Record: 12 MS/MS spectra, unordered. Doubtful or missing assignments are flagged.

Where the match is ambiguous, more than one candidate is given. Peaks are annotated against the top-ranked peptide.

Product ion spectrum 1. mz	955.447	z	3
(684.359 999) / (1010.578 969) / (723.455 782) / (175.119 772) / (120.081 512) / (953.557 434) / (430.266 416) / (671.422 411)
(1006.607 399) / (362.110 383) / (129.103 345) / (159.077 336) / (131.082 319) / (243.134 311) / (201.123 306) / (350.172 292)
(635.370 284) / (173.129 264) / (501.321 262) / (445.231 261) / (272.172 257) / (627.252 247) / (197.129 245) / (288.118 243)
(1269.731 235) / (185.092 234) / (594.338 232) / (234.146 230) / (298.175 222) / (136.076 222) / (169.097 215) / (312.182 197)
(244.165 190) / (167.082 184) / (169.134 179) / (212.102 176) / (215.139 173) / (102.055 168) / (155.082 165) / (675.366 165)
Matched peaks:
102.055: E immonium
173.129: a2
175.119: y1
201.123: b2
501.321: y5
671.422: y7
953.557: y10
1010.578: y11
Match: ISIEESM(ox)EPASADS(ph)PTLGPNAGLGGLVR 0.30; ISIEES(ph)M(ox)EPASADSPTLGPNAGLGGLVR 0.10; ISIEESM(ox)EPASADSPT(ph)LGPNAGLGGLVR 0.05; ISIEESM(ox)EPAS(ph)ADSPTLGPNAGLGGLVR 0.05
The fragments leave the site open.

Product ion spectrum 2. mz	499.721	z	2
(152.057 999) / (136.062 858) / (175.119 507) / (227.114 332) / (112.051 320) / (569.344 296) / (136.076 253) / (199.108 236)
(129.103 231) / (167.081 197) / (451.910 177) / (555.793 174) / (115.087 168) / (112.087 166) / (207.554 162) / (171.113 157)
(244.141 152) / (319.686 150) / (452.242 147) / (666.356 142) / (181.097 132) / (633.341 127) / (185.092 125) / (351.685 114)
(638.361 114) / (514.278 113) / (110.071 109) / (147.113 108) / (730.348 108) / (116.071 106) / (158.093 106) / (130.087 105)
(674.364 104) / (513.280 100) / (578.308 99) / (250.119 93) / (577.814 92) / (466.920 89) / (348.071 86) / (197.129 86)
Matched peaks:
112.087: R-17 immonium
158.093: y1-17
171.113: a2
175.119: y1
181.097: b2-18
199.108: b2
351.685: y6-98^2
569.344: y5-64
633.341: y5
Match: TPS(ph)PTLM(ox)R 0.85
Calculated monoisotopic mass: 997.4304 Da; From protein: polynucleotide adenylyltransferase (NCU00538, Q7SDK6)

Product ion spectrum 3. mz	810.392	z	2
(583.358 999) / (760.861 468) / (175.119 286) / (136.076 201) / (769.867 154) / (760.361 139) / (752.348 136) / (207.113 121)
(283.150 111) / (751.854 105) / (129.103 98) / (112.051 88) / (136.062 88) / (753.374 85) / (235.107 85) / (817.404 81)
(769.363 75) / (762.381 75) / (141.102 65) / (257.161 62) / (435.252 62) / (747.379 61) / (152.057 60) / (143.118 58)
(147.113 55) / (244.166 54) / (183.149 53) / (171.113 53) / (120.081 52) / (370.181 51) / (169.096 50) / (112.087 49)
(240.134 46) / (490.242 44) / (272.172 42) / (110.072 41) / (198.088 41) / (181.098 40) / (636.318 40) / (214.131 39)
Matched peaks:
112.087: R-17 immonium
143.118: a2
171.113: b2
175.119: y1
240.134: b3-18
583.358: y5
Match: GLSQS(ph)QQLDPPTLR 0.40; GLS(ph)QSQQLDPPTLR 0.15
The fragments leave the site open.

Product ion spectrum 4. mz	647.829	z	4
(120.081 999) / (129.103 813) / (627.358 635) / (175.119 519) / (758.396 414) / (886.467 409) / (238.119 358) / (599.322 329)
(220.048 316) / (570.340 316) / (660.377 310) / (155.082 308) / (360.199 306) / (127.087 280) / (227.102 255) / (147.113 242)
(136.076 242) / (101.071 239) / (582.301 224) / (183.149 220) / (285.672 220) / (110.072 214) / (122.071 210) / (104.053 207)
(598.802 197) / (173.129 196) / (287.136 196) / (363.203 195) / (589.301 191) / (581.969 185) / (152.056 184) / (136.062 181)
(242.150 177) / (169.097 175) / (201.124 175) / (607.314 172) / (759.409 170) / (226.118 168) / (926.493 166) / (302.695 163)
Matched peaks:
101.071: Q immonium
104.053: M immonium
175.119: y1
183.149: a2
285.672: y5^2
360.199: y3
363.203: int. PPPA
570.340: y5
589.301: int. PPPAPE
627.358: y6
660.377: b7
758.396: y7
886.467: b9
926.493: y9
Match: LPSPPPAPEIQIGPTS(ph)PAMGPIANR 0.70; LPSPPPAPEIQIGPT(ph)SPAMGPIANR 0.15
The fragments leave the site open.
From protein: Mob1 family protein (mob1-2, Q7S9M7)

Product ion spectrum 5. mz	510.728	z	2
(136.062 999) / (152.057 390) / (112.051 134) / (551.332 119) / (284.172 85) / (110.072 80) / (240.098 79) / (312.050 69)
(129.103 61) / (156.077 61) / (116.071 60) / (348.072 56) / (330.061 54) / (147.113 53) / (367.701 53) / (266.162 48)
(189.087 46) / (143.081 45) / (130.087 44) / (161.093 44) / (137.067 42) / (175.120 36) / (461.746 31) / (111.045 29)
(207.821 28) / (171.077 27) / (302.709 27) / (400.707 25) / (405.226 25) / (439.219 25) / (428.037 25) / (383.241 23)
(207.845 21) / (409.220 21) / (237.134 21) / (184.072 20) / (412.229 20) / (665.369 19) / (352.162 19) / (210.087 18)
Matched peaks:
110.072: H immonium
129.103: y1-18
130.087: y1-17
147.113: y1
161.093: a2
171.077: b2-18
189.087: b2
266.162: y2-18
284.172: y2
367.701: y7-98^2
383.241: y3
405.226: int. PAVH
461.746: p-98^2
551.332: y5
665.369: y6
Match: STS(ph)NPAVHK 0.95
Calculated monoisotopic mass: 1019.4437 Da; From protein: TORC1 subunit TCO89 (NCU04795, Q7S6P0)

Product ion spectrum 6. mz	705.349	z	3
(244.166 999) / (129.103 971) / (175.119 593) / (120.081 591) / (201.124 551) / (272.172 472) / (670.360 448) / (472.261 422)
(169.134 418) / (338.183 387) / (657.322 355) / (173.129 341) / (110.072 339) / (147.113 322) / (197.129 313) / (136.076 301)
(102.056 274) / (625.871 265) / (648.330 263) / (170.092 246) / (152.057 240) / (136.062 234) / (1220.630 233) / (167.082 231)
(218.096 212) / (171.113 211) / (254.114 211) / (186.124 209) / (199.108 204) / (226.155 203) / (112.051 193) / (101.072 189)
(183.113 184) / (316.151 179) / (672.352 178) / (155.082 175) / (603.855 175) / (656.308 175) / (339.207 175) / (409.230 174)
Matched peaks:
102.056: E immonium
110.072: H immonium
175.119: y1
272.172: y2
409.230: y3
1220.630: y11
Match: S(ph)TTLPVTNPNEGTSLLHPR 0.30; STT(ph)LPVTNPNEGTSLLHPR 0.10; ST(ph)TLPVTNPNEGTSLLHPR 0.10
The fragments leave the site open.

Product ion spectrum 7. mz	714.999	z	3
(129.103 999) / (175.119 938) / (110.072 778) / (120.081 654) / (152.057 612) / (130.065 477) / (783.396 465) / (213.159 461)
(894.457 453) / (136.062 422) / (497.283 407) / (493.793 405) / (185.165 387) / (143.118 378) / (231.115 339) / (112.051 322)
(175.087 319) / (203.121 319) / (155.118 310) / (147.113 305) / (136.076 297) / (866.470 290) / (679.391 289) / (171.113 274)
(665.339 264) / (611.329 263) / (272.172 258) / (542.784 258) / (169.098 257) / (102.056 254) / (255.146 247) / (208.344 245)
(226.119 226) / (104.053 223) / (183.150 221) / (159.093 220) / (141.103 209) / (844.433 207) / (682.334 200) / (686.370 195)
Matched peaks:
102.056: E immonium
159.093: W immonium
175.119: y1
255.146: y2-17
272.172: y2
497.283: y4
611.329: y5
894.457: y7
Match: ANRPQS(ph)WTVEPWNPQPR 0.50; ANRPQSWT(ph)VEPWNPQPR 0.40
The fragments leave the site open.
From protein: GTP binding protein (bud4, U9W4W6)

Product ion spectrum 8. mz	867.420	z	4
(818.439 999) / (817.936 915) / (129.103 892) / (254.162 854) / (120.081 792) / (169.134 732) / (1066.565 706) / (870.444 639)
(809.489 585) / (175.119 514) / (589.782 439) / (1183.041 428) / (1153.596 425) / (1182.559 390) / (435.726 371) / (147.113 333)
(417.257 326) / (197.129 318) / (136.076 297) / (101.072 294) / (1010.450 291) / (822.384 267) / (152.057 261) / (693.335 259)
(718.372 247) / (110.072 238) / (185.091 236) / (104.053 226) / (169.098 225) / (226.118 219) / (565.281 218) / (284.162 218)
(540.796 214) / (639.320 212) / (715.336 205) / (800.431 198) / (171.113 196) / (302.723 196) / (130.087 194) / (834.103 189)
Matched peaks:
101.072: Q immonium
104.053: M immonium
175.119: y1
197.129: b4-17^2
565.281: y5
693.335: y6
809.489: b8
822.384: y7
1010.450: y19-98^2
Match: KPIAITGQPVSGSLPRPPTSSGMSS(ph)MEQTMTGR 0.15; KPIAITGQPVSGSLPRPPTSSGMS(ph)SMEQTMTGR 0.15; KPIAITGQPVSGSLPRPPTS(ph)SGMSSMEQTMTGR 0.05; KPIAITGQPVSGSLPRPPTSS(ph)GMSSMEQTMTGR 0.05
The fragments leave the site open.

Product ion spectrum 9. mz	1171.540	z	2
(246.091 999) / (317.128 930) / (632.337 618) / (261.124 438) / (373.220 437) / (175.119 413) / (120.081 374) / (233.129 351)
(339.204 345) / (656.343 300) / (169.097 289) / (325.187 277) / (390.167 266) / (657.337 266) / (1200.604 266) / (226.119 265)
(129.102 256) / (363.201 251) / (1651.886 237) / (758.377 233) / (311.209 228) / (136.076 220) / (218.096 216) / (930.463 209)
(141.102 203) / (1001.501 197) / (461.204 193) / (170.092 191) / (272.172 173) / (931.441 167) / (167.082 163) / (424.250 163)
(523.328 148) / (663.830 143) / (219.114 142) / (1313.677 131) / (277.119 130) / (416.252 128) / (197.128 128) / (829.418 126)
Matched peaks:
120.081: F immonium
141.102: int. PA-28
169.097: int. PA
175.119: y1
218.096: a2
219.114: int. AF
226.119: int. PAG
246.091: b2
277.119: int. FE
317.128: b3
339.204: int. PAGL
363.201: y3
523.328: int. PAGLIA
632.337: y6
758.377: y8-98
829.418: y9-98
930.463: y10-98
931.441: b9
1001.501: y11-98
1200.604: y13-98
1313.677: y14-98
1651.886: y18-98
Match: NMAFEPAGLIAQATAGS(ph)PTASTR 0.90
Calculated monoisotopic mass: 2341.0774 Da; From protein: Ubiquitin-like protease family profile domain-containing protein (NCU01366, V5IP91)

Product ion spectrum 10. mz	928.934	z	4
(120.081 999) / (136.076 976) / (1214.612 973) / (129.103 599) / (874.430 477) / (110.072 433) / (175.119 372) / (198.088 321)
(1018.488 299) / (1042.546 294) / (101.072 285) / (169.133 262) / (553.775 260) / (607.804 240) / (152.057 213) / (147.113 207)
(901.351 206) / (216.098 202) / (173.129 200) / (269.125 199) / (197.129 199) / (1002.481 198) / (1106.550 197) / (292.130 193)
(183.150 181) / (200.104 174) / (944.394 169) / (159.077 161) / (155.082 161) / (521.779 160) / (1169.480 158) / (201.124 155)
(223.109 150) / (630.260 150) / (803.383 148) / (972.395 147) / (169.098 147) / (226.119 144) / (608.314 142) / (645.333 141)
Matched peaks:
101.072: Q immonium
110.072: H immonium
120.081: F immonium
136.076: Y immonium
159.077: int. TG
169.133: int. VP-28
175.119: y1
197.129: int. VP
198.088: int. QS-18
200.104: int. AQ
216.098: int. QS
292.130: int. YQ
607.804: y11^2
803.383: b8-98
874.430: y7
901.351: b8
944.394: a9
972.395: b9
1002.481: b10-98
1018.488: y9
1169.480: b11-18
1214.612: y11
Match: RQSTGS(ph)GFAQSYQSAAFGSSVAGSVPVGSPFGNHFR 0.25; RQS(ph)TGSGFAQSYQSAAFGSSVAGSVPVGSPFGNHFR 0.25; RQST(ph)GSGFAQSYQSAAFGSSVAGSVPVGSPFGNHFR 0.10
The fragments leave the site open.

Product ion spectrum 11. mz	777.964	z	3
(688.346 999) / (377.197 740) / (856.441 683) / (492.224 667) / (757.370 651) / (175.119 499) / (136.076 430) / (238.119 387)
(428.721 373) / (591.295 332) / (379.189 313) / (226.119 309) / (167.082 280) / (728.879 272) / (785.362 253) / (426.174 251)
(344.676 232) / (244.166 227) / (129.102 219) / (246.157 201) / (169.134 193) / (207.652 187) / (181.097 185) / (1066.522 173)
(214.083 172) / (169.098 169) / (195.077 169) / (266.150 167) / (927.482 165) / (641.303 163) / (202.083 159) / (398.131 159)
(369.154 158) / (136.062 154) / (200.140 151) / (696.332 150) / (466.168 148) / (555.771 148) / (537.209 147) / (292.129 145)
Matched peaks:
136.076: Y immonium
175.119: y1
202.083: int. SN
214.083: b3-98
246.157: y2
292.129: int. YQ
344.676: y6^2
377.197: y3
379.189: y7-98^2
428.721: y8-98^2
492.224: y4
591.295: y5
688.346: y6
757.370: y7-98
856.441: y8-98
Match: GSS(ph)SNMYQGGGGSGAVS(ph)PVDMAR 0.25; GSSSNMYQGGGGS(ph)GAVS(ph)PVDMAR 0.20; GS(ph)SSNMYQGGGGSGAVS(ph)PVDMAR 0.20; GSSS(ph)NMYQGGGGSGAVS(ph)PVDMAR 0.15
The fragments leave the site open.
From protein: SH3 domain-containing protein (NCU10905, A7UWG5)

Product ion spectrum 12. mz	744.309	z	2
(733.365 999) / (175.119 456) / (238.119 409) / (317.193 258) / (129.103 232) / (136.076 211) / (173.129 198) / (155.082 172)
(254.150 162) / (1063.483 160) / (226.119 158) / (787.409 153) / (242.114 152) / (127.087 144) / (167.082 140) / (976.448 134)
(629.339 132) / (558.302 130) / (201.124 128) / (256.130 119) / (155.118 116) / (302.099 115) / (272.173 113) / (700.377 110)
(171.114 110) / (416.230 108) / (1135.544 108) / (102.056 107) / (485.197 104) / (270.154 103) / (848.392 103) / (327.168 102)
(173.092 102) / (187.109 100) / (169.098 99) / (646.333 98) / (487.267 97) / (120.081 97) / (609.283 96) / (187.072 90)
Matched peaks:
120.081: F immonium
155.082: b2-18
173.092: b2
175.119: y1
187.072: int. AD
256.130: b3-98
317.193: y3
327.168: b4-98
609.283: y13-98^2
733.365: y7
848.392: y8
976.448: y10
1063.483: y11
Match: ATT(ph)ASGADPFGDAAR 0.95
Calculated monoisotopic mass: 1486.6090 Da; From protein: Dolichyl-phosphate-mannose--protein mannosyltransferase (NCU01648, Q1K4Z4)

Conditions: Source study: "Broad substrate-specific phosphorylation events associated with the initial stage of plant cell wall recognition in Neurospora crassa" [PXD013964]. Organism: Neurospora crassa. Digestion was done with trypsin. MS instrument: Q Exactive.